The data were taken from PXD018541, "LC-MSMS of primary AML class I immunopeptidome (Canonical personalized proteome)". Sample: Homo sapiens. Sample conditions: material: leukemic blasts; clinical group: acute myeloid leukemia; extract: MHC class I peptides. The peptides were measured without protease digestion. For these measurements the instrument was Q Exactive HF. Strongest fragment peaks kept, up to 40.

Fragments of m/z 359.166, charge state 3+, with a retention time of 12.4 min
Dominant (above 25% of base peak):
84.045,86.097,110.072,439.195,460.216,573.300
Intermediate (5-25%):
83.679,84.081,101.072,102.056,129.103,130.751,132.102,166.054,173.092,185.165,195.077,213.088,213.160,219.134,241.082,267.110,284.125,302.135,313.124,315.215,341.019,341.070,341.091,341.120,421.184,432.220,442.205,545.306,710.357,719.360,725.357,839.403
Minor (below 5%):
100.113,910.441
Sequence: DRTSIHEAM[Oxidation]
Certainty: firm
Other candidates: none
Mods: oxidation on M9; Intensity explained: 68%; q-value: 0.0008; Measured neutral mass: 1074.476 Da; Stretches of unproven order: D1-S4
Interpreted peaks:
y1 166.054
b4 460.216
b5 573.300
b6 710.357
b7 839.403
b8 910.441
y2-64 173.092
y3-64 302.135
y4-64 439.195
b4-18 442.205
a4 432.220
a5 545.306
internal HE 267.110
imm(E-18) 84.045
imm(L/I) 86.097
imm(E) 102.056
imm(H) 110.072